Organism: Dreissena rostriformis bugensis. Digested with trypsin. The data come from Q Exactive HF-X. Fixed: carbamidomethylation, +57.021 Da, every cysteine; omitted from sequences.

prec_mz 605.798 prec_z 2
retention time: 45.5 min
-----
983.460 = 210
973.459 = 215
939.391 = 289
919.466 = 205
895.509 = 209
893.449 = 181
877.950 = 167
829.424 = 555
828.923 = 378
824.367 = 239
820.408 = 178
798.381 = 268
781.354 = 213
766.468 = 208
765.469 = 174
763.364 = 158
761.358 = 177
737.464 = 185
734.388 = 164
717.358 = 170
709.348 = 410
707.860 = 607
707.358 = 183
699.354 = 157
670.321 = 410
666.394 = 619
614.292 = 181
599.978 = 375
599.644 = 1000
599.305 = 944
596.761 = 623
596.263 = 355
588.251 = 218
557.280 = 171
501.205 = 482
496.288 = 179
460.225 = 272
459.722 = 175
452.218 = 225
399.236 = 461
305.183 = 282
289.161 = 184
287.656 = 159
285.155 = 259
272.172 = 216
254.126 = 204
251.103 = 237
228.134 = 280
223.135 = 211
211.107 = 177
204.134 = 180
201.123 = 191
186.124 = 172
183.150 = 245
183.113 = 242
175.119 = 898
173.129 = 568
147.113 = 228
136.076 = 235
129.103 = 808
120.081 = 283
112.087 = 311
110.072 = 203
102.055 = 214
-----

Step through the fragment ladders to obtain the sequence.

Precursor: m/z 605.798; charge: 2+; neutral mass: 1209.581 Da.

Beginning at water plus a proton (19.018), read the y ions from the C-terminus:
y1 147.113: +128.095 = K
y2 204.134: +57.021 = G
y3 305.183: +101.049 = T
y4 452.218: +147.035 = M(+15.99)
y6 670.321: +218.103 = possibly A + F
y7 798.381: +128.060 = Q
y9 983.460: +185.079 = possibly A + N, or G + Q
Subtract the last y ion from the whole peptide (MH+): 227.13 = possibly A + R, or L/I + N, or Q + V

The b ions, taken from the N-terminus, build up from a proton (1.007):
b2 228.134: +227.127 = possibly A + R, or L/I + N, or Q + V
b3 285.155: +57.021 = G

The complement of y 798.381 lies 128.06 from b 285.155: Q

Combined: [gap 227.127]GQQ[gap 218.103]M[Oxidation]TGK. These steps give only the mass of each gap.

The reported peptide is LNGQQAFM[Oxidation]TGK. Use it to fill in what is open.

The gap of 227.127 is LN, calculated 227.127.
The gap of 218.103 is AF, calculated 218.106.
Total: 1209.581 Da calculated, 1209.581 Da from the precursor.

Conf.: secure, 99%
Ions assigned: y1-H2O+ 129.10, y6+ 670.32, Imm-F 120.08, y3+ 305.18, b2+ 228.13, y7+ 798.38, b3+ 285.16, y1+ 147.11, y4+ 452.22, y7-NH3+ 781.35, y9+ 983.46, y9-CH4SO+ 919.47, y2+ 204.13, b2-NH3+ 211.11, y2-H2O+ 186.12, y7-CH4SO+ 734.39